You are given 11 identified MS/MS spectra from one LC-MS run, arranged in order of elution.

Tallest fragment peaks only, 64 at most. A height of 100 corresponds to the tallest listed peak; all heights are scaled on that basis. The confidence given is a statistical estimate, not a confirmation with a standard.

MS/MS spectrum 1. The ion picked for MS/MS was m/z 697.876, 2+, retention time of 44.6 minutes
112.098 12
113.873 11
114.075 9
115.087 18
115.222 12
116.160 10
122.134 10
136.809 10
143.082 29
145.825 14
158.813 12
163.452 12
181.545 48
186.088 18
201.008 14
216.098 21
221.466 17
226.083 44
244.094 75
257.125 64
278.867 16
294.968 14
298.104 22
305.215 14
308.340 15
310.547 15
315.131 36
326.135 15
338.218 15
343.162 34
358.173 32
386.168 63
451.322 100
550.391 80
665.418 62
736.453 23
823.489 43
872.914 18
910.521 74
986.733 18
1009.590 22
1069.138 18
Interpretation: [+42.0106]-NGTLSQSDVK[+304.2071]
Estimated probability: 90%
Elemental formula: C52[13C]7H100N14[15N]2O22
Bonds covered: 4 of 9
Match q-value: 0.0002
Assigned peaks:
a2	186.09
b3-17	298.10
cleaved tag	305.22
b3	315.13
y1	451.32
y2	550.39
y3	665.42

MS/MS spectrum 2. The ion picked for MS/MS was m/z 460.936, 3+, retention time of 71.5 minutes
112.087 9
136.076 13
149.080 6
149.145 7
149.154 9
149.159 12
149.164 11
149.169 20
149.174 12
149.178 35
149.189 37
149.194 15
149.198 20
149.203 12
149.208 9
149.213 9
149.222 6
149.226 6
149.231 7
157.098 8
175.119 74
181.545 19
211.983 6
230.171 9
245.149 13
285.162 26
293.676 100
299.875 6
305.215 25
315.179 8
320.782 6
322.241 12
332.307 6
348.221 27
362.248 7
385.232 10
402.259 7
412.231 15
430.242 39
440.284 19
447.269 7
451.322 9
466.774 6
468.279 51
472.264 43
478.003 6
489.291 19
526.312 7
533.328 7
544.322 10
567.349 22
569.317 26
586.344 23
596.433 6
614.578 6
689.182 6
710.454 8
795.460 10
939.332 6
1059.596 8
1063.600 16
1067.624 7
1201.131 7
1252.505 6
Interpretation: [+304.2071]-YVLDPSARR
Estimated probability: 99%
Elemental formula: C55[13C]7H102N16[15N]2O17
Bonds covered: 6 of 8
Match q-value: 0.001
Assigned peaks:
immonium R-17	112.09
immonium Y	136.08
y1	175.12
y4^2	245.15
y5-17^2	285.16
y5^2	293.68
cleaved tag	305.22
int SAR	315.18
y3-17	385.23
y3	402.26
int PSAR	412.23
a1	440.28
b1	468.28
y4-17	472.26
y4	489.29
b2	567.35
y5-17	569.32
y5	586.34
b4	795.46

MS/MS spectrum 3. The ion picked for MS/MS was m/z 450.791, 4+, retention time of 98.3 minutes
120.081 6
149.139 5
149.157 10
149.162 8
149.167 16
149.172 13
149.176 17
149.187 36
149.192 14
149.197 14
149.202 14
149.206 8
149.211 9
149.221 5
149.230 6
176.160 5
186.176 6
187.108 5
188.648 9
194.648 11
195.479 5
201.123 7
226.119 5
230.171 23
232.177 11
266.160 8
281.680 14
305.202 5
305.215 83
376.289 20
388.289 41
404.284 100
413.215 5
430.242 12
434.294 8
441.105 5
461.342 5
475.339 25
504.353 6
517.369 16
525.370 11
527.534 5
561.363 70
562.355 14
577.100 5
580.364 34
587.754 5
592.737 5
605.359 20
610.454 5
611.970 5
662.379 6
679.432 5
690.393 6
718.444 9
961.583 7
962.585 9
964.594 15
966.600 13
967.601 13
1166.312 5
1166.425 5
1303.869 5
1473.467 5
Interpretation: [+304.2071]-VLK[+304.2071]GDVEK[+304.2071]
Estimated probability: 98%
Elemental formula: C63[13C]21H145N13[15N]6O22
Bonds covered: 5 of 7
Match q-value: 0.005
Assigned peaks:
y2-18^2	281.68
cleaved tag	305.22
a1	376.29
b1	404.28
y1-17	434.29
b3^2	475.34
b2	517.37
b5^2	561.36
y2-18	562.36
y2	580.36
int K[+304.2071]GD	605.36
y3	679.43
int LK[+304.2071]GD	718.44

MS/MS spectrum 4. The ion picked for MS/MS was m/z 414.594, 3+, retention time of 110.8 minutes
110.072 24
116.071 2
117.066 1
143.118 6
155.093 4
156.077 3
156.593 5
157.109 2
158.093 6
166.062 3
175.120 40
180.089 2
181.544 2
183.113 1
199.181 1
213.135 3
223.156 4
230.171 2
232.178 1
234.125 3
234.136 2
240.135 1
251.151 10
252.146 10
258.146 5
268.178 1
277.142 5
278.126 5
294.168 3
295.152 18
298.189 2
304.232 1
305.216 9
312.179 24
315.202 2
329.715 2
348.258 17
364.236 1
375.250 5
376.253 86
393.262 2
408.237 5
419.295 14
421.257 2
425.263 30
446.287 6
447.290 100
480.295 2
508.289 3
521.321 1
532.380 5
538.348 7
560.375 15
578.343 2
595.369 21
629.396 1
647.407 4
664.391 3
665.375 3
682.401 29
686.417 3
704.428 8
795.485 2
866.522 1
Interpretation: [+304.2071]-AALSGLLHR
Estimated probability: 99%
Elemental formula: C49[13C]7H97N15[15N]2O14
Bonds covered: 8 of 8
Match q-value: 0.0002
Assigned peaks:
immonium H	110.07
y2^2	156.59
y1-18	157.11
y1-17	158.09
y1	175.12
y3^2	213.14
int LH-28	223.16
int LSG-18	240.14
int LH	251.15
int LSG	258.15
y2-18	294.17
y2-17	295.15
y5^2	298.19
cleaved tag	305.22
y2	312.18
a1	348.26
int LLH	364.24
b1	376.25
y3-17	408.24
a2	419.30
int GLLH	421.26
y3	425.26
b2	447.29
y4-17	521.32
a3	532.38
y4	538.35
b3	560.38
y5-17	578.34
y5	595.37
b4-18	629.40
b4	647.41
y6-18	664.39
y6-17	665.38
y6	682.40
b5-18	686.42
b5	704.43
y7	795.49
y8	866.52

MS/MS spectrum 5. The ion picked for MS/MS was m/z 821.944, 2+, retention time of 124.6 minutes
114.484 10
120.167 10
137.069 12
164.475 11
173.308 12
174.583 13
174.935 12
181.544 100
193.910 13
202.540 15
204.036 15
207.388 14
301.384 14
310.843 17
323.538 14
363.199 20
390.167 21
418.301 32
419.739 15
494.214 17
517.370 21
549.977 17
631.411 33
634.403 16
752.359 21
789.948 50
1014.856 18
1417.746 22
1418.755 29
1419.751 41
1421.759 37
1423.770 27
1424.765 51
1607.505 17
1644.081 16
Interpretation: [+304.2071]-LVNIM[+15.9949]PYESTR
Estimated probability: 99%
Elemental formula: C66[13C]7H120N16[15N]2O22S
Bonds covered: 5 of 10
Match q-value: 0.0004
Assigned peaks:
y3	363.20
b1	418.30
b2	517.37
b3	631.41
y6	752.36
prec-64^2	789.95

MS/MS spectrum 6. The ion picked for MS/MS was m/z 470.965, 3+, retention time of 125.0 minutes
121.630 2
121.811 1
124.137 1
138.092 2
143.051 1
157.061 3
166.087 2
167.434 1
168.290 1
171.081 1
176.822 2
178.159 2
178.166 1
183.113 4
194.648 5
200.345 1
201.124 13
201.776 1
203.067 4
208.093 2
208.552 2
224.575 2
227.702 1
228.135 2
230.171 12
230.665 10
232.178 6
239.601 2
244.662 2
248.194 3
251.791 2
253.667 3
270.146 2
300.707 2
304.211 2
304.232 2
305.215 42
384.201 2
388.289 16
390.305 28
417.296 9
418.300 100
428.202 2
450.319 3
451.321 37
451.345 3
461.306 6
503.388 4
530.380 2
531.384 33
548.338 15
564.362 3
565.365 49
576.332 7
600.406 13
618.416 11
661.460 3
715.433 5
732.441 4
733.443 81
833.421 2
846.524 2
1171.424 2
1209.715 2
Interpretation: [+304.2071]-LISDINK[+304.2071]
Estimated probability: 95%
Elemental formula: C51[13C]14H113N11[15N]4O18
Bonds covered: 6 of 6
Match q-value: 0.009
Assigned peaks:
int IS-18	183.11
int IS	201.12
int SD	203.07
int IN	228.14
cleaved tag	305.22
a1	390.31
b1	418.30
y1	451.32
a2	503.39
b2	531.38
y2-17	548.34
y2	565.37
b3-18	600.41
b3	618.42
b4-18	715.43
b4	733.44
b5	846.52

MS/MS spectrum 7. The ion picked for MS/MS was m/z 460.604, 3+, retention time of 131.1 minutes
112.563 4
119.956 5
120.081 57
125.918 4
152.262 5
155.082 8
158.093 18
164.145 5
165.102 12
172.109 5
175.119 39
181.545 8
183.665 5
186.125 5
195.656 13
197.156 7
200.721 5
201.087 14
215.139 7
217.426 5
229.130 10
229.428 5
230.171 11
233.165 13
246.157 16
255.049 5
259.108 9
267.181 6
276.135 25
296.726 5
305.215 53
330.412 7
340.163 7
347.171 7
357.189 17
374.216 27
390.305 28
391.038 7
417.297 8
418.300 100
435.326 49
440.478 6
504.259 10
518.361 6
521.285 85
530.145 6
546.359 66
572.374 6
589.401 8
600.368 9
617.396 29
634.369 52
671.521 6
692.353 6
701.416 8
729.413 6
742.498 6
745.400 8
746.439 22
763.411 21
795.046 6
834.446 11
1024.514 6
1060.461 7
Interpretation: [+304.2071]-LQAEIFQAR
Estimated probability: 99%
Elemental formula: C56[13C]7H103N15[15N]2O17
Bonds covered: 8 of 8
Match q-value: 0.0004
Assigned peaks:
immonium F	120.08
y1-17	158.09
y1	175.12
int AE	201.09
y2-17	229.13
y2	246.16
int FQ	276.14
cleaved tag	305.22
int FQA	347.17
y3-17	357.19
y3	374.22
a1	390.31
b1	418.30
y4-17	504.26
a2	518.36
y4	521.29
b2	546.36
a3	589.40
b3-17	600.37
b3	617.40
y5	634.37
b4-17	729.41
y6-18	745.40
b4	746.44
y6	763.41
y7	834.45

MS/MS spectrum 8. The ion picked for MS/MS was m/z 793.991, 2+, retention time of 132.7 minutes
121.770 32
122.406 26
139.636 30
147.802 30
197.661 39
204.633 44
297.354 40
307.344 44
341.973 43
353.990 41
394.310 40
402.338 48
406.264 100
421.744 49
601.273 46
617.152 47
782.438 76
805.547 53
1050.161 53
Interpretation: [+304.2071]-TVNYIQLK[+304.2071]
Estimated probability: 90%
Elemental formula: C61[13C]14H125N13[15N]4O19
Bonds covered: 2 of 7
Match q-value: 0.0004
Assigned peaks:
b1	406.26
b4	782.44
y4	805.55

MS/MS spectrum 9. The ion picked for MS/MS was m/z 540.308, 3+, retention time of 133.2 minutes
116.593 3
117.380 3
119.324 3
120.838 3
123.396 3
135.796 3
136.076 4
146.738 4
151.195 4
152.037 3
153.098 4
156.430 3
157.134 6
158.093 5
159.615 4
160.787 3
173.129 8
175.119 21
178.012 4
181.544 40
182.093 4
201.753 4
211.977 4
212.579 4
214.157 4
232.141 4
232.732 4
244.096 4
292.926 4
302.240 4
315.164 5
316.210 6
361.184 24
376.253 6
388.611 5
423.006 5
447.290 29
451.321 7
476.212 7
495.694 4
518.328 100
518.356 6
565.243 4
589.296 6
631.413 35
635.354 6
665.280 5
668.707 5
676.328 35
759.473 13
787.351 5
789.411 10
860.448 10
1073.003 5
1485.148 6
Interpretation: [+304.2071]-AAAIQAISLDADR
Estimated probability: 99%
Elemental formula: C63[13C]7H120N18[15N]2O23
Bonds covered: 11 of 12
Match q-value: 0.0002
Assigned peaks:
y1-17	158.09
y1	175.12
y3	361.18
b1	376.25
b2	447.29
y4	476.21
b3	518.33
y5	589.30
b4	631.41
y6	676.33
b5	759.47
y7	789.41
y8	860.45

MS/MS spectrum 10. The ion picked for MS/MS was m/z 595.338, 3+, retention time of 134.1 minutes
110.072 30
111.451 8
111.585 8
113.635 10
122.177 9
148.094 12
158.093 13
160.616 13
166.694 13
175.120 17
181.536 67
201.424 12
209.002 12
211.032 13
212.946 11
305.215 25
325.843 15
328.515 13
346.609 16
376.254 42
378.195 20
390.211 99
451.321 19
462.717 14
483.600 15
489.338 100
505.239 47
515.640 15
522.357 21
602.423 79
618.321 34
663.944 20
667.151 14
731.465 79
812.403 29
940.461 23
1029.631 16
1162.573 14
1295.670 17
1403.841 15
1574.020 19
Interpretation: [+304.2071]-ALLELQGHLDGASR
Estimated probability: 99%
Elemental formula: C71[13C]7H131N21[15N]2O24
Bonds covered: 11 of 13
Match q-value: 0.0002
Assigned peaks:
immonium H	110.07
y1-17	158.09
y1	175.12
cleaved tag	305.22
b1	376.25
y7^2	378.20
y4	390.21
b2	489.34
y5	505.24
b3	602.42
y6	618.32
b4	731.47
y8	812.40
y9	940.46
b7	1029.63
y12	1295.67

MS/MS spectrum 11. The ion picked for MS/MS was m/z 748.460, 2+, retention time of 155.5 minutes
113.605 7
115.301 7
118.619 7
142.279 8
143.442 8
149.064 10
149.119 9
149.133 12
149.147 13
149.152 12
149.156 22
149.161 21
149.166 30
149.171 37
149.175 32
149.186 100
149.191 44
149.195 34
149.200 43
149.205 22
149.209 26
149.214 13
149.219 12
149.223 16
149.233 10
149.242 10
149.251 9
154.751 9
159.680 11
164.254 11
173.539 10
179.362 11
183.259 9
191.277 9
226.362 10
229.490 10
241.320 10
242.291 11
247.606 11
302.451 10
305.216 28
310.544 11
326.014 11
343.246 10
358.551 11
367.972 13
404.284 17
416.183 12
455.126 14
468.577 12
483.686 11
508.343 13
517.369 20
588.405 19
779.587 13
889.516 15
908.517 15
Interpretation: [+304.2071]-VLAWDVGK[+304.2071]
Estimated probability: 90%
Elemental formula: C58[13C]14H116N12[15N]4O17
Bonds covered: 5 of 7
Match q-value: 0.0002
Assigned peaks:
cleaved tag	305.22
b1	404.28
y2	508.34
b2	517.37
b3	588.41
b5	889.52
y5	908.52

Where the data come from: Sample from Mus musculus. Recorded for this sample: strain: Ts65Dn x B6C3F1 offspring; material: cerebral cortex synaptic fraction; extract: Triton-insoluble synaptic fraction. Cleavage enzyme: trypsin. Acquisition was done on Orbitrap Fusion.